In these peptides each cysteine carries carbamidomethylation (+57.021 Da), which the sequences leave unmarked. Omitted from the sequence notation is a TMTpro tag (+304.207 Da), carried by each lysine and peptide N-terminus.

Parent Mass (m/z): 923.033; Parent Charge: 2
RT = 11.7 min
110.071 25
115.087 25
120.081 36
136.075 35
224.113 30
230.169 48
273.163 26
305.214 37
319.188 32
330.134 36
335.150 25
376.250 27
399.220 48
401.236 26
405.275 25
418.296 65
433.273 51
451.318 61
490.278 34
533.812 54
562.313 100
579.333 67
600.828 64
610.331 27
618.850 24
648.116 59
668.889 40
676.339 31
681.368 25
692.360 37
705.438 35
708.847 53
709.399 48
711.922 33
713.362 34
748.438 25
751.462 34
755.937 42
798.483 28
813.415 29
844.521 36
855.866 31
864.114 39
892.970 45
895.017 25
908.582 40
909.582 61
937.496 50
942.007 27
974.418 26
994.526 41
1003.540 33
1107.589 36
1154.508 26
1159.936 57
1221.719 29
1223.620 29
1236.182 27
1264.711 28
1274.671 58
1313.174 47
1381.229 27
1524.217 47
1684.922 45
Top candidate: QEFIDGILSSK
Confidence: secure, 99%
Other possibilities: none found
PTMs: only the fixed ones
Formula: C71[13C]14H139N15[15N]4O25
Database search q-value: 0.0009
Neutral mass: 1844.051 Da
Ion assignments: y(1)+ +K at 451.318; y(6)+ at 908.582; b(1)+ +Q at 433.273; b(2)+ +E at 562.313; b(5)+ +FID at 937.496; b(6)+ +G at 994.526; b(7)+ +I at 1107.589; b(3)-NH3+ at 692.360; a(1)+ at 405.275; imm F at 120.081; whole tag at 305.214

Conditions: Material from Homo sapiens was analysed. Experimental condition: run type: fraction series; material: spinal cord tissue; extract: high-pH reversed-phase peptide fraction; fraction: 05. enzyme=trypsin. The peptide ions were fragmented by HCD; the mass spectrometer was Orbitrap Astral.